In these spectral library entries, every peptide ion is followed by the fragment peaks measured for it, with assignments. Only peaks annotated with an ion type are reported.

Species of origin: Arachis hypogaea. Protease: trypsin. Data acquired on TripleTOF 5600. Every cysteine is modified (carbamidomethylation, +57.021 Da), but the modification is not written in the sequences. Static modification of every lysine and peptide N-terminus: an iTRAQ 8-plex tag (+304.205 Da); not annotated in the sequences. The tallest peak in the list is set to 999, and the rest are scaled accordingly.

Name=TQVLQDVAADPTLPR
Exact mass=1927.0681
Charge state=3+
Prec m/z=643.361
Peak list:
175.120;398 = y1
272.175;264 = y2
368.224;116 = y3-17
406.258;240 = b1
486.309;167 = y4
516.302;165 = b2-18
534.316;460 = b2
583.347;999 = y5
605.399;170 = a3
633.381;316 = b3
746.462;162 = b4
840.468;242 = y8
939.523;111 = y9
989.567;127 = b6
P(correct): 99%

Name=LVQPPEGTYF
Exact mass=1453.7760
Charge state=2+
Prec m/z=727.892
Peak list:
136.074;622 = imm Y
166.084;54 = y1
195.111;51 = internal PP
265.117;40 = internal TY
284.125;71 = internal PEG
324.152;79 = internal PPE
329.152;103 = y2
390.298;89 = a1
418.291;520 = b1
489.375;50 = a2
517.357;337 = b2
617.417;89 = a3
645.416;999 = b3
713.310;40 = y6
742.474;55 = b4
810.366;475 = y7
968.577;51 = b6
1025.612;47 = b7
1108.635;147 = b8-18
1126.653;85 = b8
P(correct): 99%

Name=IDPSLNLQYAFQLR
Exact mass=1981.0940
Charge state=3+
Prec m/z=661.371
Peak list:
136.074;472 = imm Y
175.117;99 = y1
288.197;95 = y2
390.302;99 = a1
416.266;104 = y3
418.290;465 = b1
533.319;999 = b2
563.326;193 = y4
634.370;283 = y5
699.392;179 = b4-18
717.403;113 = b4
797.421;609 = y6
830.505;113 = b5
908.469;103 = y7-17
925.478;160 = y7
926.506;160 = b6-18
944.519;189 = b6
P(correct): 99%

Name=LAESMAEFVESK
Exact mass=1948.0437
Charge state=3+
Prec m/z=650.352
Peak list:
102.054;76 = imm E
104.051;111 = imm M
201.085;173 = internal AE
418.293;999 = b1
451.312;548 = y1
489.333;237 = b2
538.353;421 = y2
618.380;490 = b3
687.395;411 = b4-18
705.403;652 = b4
766.463;250 = y4
818.440;93 = b5-18
836.437;381 = b5
907.483;551 = b6
913.536;81 = y5
1036.516;514 = b7
1183.601;168 = b8
P(correct): 99%

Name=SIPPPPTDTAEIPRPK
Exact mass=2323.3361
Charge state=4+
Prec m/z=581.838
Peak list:
305.210;445 = intact tag
392.241;702 = b1
451.321;508 = y1
487.324;407 = b2-18
505.328;999 = b2
548.371;177 = y2
602.379;145 = b3
607.347;138 = y14^3+
615.262;137 = internal PTDTAE
801.521;154 = y4
804.461;215 = y12-18^2+
1528.856;548 = y11
1625.926;376 = y12
P(correct): 99%